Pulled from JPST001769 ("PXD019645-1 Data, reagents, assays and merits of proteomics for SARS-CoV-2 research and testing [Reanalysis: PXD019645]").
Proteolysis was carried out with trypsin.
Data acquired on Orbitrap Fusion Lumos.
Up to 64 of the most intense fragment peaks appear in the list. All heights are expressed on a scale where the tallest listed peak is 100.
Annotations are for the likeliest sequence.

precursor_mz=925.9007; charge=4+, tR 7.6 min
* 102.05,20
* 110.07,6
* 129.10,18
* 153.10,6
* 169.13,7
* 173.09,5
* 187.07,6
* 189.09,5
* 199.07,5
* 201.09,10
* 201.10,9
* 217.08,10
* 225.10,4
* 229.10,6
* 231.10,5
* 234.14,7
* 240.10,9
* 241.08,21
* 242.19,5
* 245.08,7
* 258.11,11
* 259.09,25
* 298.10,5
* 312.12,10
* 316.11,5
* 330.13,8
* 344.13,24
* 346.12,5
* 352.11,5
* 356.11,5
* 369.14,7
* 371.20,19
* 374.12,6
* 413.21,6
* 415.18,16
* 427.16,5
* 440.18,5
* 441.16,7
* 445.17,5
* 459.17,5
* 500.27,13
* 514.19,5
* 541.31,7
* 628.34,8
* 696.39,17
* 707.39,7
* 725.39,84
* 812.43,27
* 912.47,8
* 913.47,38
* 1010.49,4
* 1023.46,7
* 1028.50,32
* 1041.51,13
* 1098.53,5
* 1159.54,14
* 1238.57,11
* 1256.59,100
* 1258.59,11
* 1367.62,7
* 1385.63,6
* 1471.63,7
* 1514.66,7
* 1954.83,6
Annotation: 234.14: y2 +SK | 371.20: y3 +H | 541.31: y5 +GL | 628.34: y6 +S | 725.39: y7 +P | 812.43: y8 +S | 913.47: y9 +T | 1028.50: y10 +D | 1159.54: y11 +M | 1256.59: y12 +P | 1385.63: y13 +E | 1514.66: y14 +E | 242.19: b2 +IK | 500.27: b4 +EE | 696.39: b6 +PV | 912.47: b8 +SE | 1041.51: b9 +E | 1098.53: b10 +G | 1471.63: b13 +EED | 129.10: y1-H2O | 707.39: y7-H2O | 1010.49: y10-H2O | 1238.57: y12-H2O | 1367.62: y13-H2O | 1954.83: y18-NH3 | 173.09: EA-CO internal | 187.07: EG internal | 189.09: TS internal | 199.07: SE-H2O internal | 201.09: EA internal | 201.10: PM-CO internal | 217.08: SE internal | 225.10: HS internal | 229.10: PM internal | 231.10: EE-CO internal | 240.10: EQ-H2O internal | 241.08: EE-H2O internal | 245.08: ED internal | 258.11: EQ internal | 259.09: EE internal | 298.10: EEG-H2O internal | 312.12: EAE-H2O internal | 316.11: EEG internal | 330.13: EAE internal | 344.13: PMD internal | 346.12: SEE internal | 356.11: EED-H2O internal | 374.12: EED internal | 413.21: EPVS internal | 459.17: EAEE internal | 102.05: imm. E | 110.07: imm. H
Peptide call: IKEEPVSEEGEEDEEQEAEEEPMDTSPSGLHSK
Confidence: 99%
Close rivals: n/a
PTMs: none; Monoisotopic mass: 3699.5741 Da; Explained intensity: 89%; Backbone bonds with an ion: 19 of 32; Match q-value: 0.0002; Residues whose order the peaks leave open: I1-K2, P5-V6, S7-E8, E11-D13, E14-E19, G29-L30, S32-K33